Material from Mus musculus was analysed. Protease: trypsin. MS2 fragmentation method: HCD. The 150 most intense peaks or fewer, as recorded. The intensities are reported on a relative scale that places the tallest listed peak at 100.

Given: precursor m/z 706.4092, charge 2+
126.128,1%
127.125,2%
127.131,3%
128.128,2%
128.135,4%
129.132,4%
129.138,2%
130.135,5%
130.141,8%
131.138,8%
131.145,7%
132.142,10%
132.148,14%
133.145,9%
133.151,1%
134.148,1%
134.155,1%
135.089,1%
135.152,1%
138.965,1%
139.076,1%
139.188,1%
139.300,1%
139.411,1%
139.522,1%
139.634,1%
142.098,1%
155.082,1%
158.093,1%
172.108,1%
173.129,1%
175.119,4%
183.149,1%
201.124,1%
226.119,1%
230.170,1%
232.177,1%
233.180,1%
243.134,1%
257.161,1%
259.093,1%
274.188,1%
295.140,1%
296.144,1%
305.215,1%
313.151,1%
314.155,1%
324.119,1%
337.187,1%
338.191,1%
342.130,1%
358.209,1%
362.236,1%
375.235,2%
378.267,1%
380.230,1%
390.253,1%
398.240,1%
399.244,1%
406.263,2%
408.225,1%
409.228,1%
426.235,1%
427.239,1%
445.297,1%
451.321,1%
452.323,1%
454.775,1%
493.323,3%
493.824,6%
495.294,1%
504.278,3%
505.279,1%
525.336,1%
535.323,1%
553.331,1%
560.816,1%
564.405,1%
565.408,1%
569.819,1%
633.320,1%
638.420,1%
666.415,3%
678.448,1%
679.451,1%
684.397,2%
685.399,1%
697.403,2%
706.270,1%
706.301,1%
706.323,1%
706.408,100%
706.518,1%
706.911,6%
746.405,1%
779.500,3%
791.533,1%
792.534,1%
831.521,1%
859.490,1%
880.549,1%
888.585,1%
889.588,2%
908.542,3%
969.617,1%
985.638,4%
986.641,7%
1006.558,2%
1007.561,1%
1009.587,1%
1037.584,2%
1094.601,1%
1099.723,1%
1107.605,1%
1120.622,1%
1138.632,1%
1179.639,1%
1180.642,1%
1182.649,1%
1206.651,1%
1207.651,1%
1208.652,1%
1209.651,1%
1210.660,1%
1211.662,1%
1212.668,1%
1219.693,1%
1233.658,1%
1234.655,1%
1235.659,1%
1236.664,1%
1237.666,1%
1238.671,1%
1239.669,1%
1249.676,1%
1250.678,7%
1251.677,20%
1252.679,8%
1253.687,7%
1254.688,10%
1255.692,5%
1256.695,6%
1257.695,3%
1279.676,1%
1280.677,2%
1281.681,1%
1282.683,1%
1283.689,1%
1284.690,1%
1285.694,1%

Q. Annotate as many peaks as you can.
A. 126.128 (tag reporter), 127.125 (tag reporter), 127.131 (tag reporter), 128.128 (tag reporter), 128.135 (tag reporter), 129.132 (tag reporter), 129.138 (tag reporter), 130.135 (tag reporter), 130.141 (tag reporter), 131.138 (tag reporter), 131.145 (tag reporter), 132.142 (tag reporter), 132.148 (tag reporter), 133.145 (tag reporter), 133.151 (tag reporter), 134.148 (tag reporter), 134.155 (tag reporter), 135.152 (tag reporter), 158.093 (y1-NH3), 175.119 (y1), 257.161 (y2-NH3), 274.188 (y2), 305.215 (whole tag), 358.209 (y3-NH3), 375.235 (y3), 378.267 (a1), 406.263 (b1), 504.278 (y4), 505.279 (y4 13C), 525.336 (a2), 535.323 (b2-H2O), 553.331 (b2), 633.320 (y5), 638.420 (a3), 666.415 (b3), 697.403 (p-H2O++), 706.408 (p++), 706.911 (p++ 13C), 746.405 (y6), 779.500 (b4), 859.490 (y7), 880.549 (a5), 908.542 (b5), 1006.558 (y8), 1007.561 (y8 13C), 1009.587 (a6), 1037.584 (b6), 1120.622 (b7-H2O), 1138.632 (b7), 1219.693 (b8-H2O)

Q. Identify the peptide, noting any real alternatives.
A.
- (tmtpro)-TFIIEETVR, probability 99%

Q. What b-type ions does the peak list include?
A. b1, b2, b3, b4, b5, b6 and b7.